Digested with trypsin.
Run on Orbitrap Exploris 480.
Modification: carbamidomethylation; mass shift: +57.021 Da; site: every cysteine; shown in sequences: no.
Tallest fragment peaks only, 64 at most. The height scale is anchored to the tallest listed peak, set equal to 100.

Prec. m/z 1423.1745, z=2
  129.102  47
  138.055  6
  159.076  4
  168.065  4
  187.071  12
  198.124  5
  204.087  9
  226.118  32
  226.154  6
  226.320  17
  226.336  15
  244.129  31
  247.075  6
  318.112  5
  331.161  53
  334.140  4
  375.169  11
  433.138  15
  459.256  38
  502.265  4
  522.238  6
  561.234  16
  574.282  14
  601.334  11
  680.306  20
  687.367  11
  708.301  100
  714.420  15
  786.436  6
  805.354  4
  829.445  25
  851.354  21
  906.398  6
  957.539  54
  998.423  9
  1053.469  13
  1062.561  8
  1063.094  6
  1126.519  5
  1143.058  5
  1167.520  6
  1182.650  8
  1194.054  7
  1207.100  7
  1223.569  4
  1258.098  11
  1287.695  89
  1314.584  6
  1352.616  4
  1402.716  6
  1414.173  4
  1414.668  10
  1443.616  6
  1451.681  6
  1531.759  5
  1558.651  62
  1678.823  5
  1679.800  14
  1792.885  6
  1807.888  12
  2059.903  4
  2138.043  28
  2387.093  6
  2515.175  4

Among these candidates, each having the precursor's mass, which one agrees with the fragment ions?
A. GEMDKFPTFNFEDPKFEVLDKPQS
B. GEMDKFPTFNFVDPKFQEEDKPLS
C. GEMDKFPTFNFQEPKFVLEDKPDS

Answer: A, GEMDKFPTFNFEDPKFEVLDKPQS.

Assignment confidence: 0.99
What each peak is: {"a2": 159.08, "b2": 187.07, "int. PQ-CO": 198.12, "int. PQ": 226.12, "int. PK": 226.15, "int. DK": 244.13, "int. MD": 247.08, "b3": 318.11, "y3": 331.16, "int. MDK": 375.17, "b4": 433.14, "y4": 459.26, "int. PKFE": 502.27, "int. MDKF": 522.24, "b5": 561.23, "y5": 574.28, "int. PKFEV": 601.33, "a6": 680.31, "y6": 687.37, "b6": 708.30, "int. PKFEVL": 714.42, "y7": 786.44, "b7": 805.35, "b8": 906.40, "b9": 1053.47, "y19^2": 1143.06, "b10": 1167.52, "b20^2": 1194.05, "y20^2": 1207.10, "b21^2": 1258.10, "y11": 1287.70, "b11": 1314.58, "y12": 1402.72, "prec-H2O^2": 1414.17, "prec-NH3^2": 1414.67, "b12": 1443.62, "y13": 1531.76, "b13": 1558.65, "y14": 1678.82, "y15": 1792.89, "b17": 2059.90, "y18": 2138.04, "b20": 2387.09, "b21": 2515.18}